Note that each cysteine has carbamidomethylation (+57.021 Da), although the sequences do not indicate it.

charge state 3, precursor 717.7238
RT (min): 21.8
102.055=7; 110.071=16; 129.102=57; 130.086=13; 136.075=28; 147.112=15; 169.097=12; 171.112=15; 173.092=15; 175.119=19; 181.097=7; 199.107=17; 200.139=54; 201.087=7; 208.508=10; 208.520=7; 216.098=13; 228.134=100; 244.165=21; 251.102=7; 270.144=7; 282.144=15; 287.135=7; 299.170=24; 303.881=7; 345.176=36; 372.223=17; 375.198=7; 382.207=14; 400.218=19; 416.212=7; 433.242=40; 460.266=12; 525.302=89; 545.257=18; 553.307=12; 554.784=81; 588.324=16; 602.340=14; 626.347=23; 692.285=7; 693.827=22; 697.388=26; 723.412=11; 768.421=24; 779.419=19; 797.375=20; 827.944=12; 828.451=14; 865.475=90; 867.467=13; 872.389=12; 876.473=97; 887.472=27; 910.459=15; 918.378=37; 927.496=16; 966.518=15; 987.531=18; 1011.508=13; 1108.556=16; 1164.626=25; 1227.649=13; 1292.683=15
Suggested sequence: GGLATPPHKGAPTTPAATPPSPK
Assignment confidence: 0.99
Other candidates: none in contention
Mods: none | Precursor error: +0.5 ppm | Bond coverage: 15 of 22 | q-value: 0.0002 | Protein: Nascent polypeptide-associated complex subunit alpha, muscle-specific form (NACA, E9PAV3) | Location: 1115-1137 | Species: Homo sapiens | Observed mass: 2150.150 Da
Peak assignments: 110.071 imm(H); 129.102 y(1)-H2O; 130.086 y(1)-NH3; 147.112 y(1); 169.097 internal AP; 171.112 internal GL; 173.092 internal AT; 181.097 internal TP-H2O; 199.107 internal TP; 200.139 a(3); 228.134 b(3); 244.165 y(2); 270.144 internal ATP; 282.144 internal PPS; 299.170 b(4); 372.223 a(5); 382.207 b(5)-H2O; 400.218 b(5); 433.242 y(9)++; 460.266 internal PPHK; 525.302 y(5); 588.324 internal PPHKGA; 626.347 y(6); 697.388 y(7); 768.421 y(8); 779.419 y(16)++; 827.944 y(17)++; 828.451 y(17)++ M+1; 865.475 y(9); 867.467 y(18)-H2O++; 876.473 y(18)++; 966.518 y(10); 987.531 b(11); 1164.626 y(12); 1292.683 y(14)

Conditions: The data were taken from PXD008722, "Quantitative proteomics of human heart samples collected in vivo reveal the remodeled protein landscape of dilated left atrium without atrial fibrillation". The sample was obtained from Homo sapiens. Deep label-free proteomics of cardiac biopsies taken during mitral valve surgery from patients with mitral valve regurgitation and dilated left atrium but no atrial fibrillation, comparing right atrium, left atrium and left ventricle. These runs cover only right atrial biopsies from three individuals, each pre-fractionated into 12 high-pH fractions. Digestion: trypsin. Mass spectrometer Q Exactive, fragmentation HCD.